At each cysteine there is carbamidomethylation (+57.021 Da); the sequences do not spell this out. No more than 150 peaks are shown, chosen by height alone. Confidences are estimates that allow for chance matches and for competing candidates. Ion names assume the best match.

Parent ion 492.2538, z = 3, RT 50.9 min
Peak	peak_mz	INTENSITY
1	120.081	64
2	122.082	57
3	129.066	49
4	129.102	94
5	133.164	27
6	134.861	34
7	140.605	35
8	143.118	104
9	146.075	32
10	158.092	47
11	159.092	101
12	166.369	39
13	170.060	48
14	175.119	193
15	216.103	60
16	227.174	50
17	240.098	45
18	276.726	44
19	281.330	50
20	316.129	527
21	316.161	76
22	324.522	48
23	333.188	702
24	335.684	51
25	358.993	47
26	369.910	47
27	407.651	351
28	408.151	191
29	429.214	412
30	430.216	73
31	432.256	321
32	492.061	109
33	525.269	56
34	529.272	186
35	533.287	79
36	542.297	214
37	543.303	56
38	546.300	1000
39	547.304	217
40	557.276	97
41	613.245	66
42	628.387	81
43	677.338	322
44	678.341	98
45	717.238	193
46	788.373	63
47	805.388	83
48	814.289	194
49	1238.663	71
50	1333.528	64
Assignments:
158.09,y1-NH3
159.09,imm(W)
175.12,y1
227.17,internal LL
316.13,b2
316.16,y3-NH3
333.19,y3
429.21,b3
430.22,b3 13C
432.26,y4
529.27,y5-NH3
542.30,b4
543.30,b4 13C
546.30,y5
547.30,y5 13C
677.34,y6
678.34,y6 13C
788.37,y7-NH3
Call: WELLQQMNVGTR
Chance of being right: 99%
Modifications: none
Chemical formula: C64H103N19O19S
Theoretical neutral mass: 1473.7398 Da
Matched intensity: 64%
Bonds covered: 8 of 11
From protein: Keratin, type II cytoskeletal 2 epidermal (KRT2, P35908)
Location: 210-221
Observed mass: 1473.740 Da

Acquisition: The sample originates from Homo sapiens. The enzyme used for digestion was trypsin. Fragmentation = HCD.